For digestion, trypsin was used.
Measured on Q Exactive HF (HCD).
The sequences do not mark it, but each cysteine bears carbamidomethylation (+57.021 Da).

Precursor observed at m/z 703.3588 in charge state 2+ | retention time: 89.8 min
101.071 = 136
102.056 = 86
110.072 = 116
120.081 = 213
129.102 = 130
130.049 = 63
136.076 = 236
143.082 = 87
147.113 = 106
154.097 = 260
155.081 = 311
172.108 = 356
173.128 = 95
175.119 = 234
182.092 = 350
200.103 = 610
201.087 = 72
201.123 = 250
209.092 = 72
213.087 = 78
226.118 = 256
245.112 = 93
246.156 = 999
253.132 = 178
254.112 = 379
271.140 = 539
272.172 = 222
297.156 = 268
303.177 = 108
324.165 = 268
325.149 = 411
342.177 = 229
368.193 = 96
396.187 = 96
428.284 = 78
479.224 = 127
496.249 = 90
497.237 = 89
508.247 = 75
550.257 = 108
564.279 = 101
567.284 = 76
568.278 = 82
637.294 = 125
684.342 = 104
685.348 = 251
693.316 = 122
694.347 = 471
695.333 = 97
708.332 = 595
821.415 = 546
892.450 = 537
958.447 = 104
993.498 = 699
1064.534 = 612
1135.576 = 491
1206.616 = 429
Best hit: QAAATAALAEFDAR
Probability correct: 80%
Competing matches: QAAAATALAEFDAR, 20%
The peaks leave doubt about the order of one residue pair.
Peak annotations for the first candidate: 101.071 a1 | 102.056 imm E | 120.081 imm F | 143.082 int. AA | 172.108 a2 | 175.119 y1 | 182.092 b2-18 | 200.103 b2 | 201.087 int. AE | 246.156 y2 | 253.132 b3-18 | 254.112 b3-17 | 271.140 b3 | 324.165 b4-18 | 325.149 b4-17 | 342.177 b4 | 496.249 b6-18 | 497.237 b6-17 | 508.247 y4 | 567.284 b7-18 | 568.278 b7-17 | 637.294 y5 | 694.347 prec-18^2 | 708.332 y6 | 821.415 y7 | 892.450 y8 | 1064.534 y10 | 1135.576 y11 | 1206.616 y12